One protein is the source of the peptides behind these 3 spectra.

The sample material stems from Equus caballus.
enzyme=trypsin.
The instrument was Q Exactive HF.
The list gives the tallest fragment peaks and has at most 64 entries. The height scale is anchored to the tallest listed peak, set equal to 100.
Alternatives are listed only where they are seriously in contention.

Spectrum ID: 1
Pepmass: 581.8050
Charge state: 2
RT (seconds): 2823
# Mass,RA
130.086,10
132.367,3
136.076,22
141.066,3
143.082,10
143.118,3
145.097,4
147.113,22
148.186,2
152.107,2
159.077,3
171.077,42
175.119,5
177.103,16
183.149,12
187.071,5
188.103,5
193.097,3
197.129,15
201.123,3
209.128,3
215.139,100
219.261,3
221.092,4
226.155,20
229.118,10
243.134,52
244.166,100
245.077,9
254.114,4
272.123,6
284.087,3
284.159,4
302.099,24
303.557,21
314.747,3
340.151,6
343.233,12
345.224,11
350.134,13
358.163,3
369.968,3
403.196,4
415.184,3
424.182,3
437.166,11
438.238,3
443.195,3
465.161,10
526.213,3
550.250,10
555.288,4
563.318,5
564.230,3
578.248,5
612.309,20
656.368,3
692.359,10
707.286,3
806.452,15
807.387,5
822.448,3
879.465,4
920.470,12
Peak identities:
y1 +K: 147.113
y2 +P: 244.166
y3 +V: 343.233
y5 +GY: 563.318
y6 +E: 692.359
y7 +D: 807.387
y8 +L: 920.470
b2 +LE: 243.134
y1-NH3: 130.086
y2-H2O: 226.155
a2: 215.139
int. EG-CO: 159.077
int. EG: 187.071
int. GY-CO: 193.097
int. VP: 197.129
int. LD-CO: 201.123
int. GY: 221.092
int. LD: 229.118
int. DE: 245.077
int. DEG-H2O: 284.087
int. DEG: 302.099
int. ELD-H2O: 340.151
int. EGY: 350.134
int. ELD: 358.163
int. LDEG: 415.184
int. DEGY: 465.161
immonium Y: 136.076
ID: LELDEGYVPK, firm

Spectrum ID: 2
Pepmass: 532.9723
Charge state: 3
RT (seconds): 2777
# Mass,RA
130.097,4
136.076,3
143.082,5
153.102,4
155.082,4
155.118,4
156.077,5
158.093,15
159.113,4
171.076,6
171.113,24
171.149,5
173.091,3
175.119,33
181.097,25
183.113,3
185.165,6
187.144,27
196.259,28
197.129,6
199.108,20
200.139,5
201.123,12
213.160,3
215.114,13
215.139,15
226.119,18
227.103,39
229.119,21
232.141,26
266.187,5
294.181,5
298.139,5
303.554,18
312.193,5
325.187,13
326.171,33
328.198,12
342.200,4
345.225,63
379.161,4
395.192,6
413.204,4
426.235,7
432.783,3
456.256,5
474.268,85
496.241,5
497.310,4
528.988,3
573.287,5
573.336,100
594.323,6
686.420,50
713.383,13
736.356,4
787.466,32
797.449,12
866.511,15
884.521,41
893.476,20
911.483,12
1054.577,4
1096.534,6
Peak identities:
y1 +R: 175.119
y2 +G: 232.141
y3 +I: 345.225
y4 +E: 474.268
y5 +V: 573.336
y6 +L: 686.420
y7 +T: 787.466
y8 +P: 884.521
b2 +KA: 200.139
b4 +PQ[Deamidated]: 426.235
b7 +VST: 713.383
b9 +PT: 911.483
y1-NH3: 158.093
y2-NH3: 215.114
y3-NH3: 328.198
y4-H2O: 456.256
y8-H2O: 866.511
b2-NH3: 183.113
b6-H2O: 594.323
b9-H2O: 893.476
int. IG: 171.113
int. TP-H2O: 181.097
int. LV-CO: 185.165
int. TL-CO: 187.144
int. TL-H2O: 197.129
int. TP: 199.108
int. Q[Deamidated]V-CO: 201.123
int. LV: 213.160
int. TL: 215.139
int. PQ[Deamidated]: 227.103
int. Q[Deamidated]V: 229.119
int. PTL-H2O: 294.181
int. APQ[Deamidated]: 298.139
int. PTL: 312.193
int. PQ[Deamidated]V: 326.171
int. LVE: 342.200
int. PQ[Deamidated]VS: 413.204
ID: KAPQ[Deamidated]VSTPTLVEIGR, good

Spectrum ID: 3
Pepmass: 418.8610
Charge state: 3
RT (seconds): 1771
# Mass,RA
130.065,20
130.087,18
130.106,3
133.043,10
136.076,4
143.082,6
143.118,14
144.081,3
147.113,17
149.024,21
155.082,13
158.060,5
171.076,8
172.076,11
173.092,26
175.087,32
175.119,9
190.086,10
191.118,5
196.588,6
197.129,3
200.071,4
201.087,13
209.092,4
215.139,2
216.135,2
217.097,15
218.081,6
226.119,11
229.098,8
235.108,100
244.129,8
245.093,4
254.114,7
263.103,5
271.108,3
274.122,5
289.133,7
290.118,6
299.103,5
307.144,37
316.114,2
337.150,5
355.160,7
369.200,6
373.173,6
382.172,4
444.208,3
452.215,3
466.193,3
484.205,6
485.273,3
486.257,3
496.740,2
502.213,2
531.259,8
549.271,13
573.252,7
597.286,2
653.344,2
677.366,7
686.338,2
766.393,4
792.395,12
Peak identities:
y1 +K: 147.113
y2 +C[Carbamidomethyl]: 307.144
y4 +EI: 549.271
y5 +K: 677.366
y6 +D: 792.395
y8++ +AE: 496.740
b2 +DF: 263.103
y1-NH3: 130.087
y2-H2O: 289.133
y2-NH3: 290.118
y4-H2O: 531.259
y7-H2O++: 452.215
b2-H2O: 245.093
a2: 235.108
int. AED: 316.114
int. EDK-H2O: 355.160
int. EDK: 373.173
int. AEDK: 444.208
int. DKEI: 486.257
int. EDKE: 502.213
immonium C(cam): 133.043
ID: DFAEDKEIC[Carbamidomethyl]K, firm

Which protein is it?
Albumin (ALB, P35747).

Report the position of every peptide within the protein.
DFAEDKEICK (331-340), KAPQVSTPTLVEIGR (437-451), LELDEGYVPK (514-523).

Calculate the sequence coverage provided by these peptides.
They cover 35 of 607 residues (6%).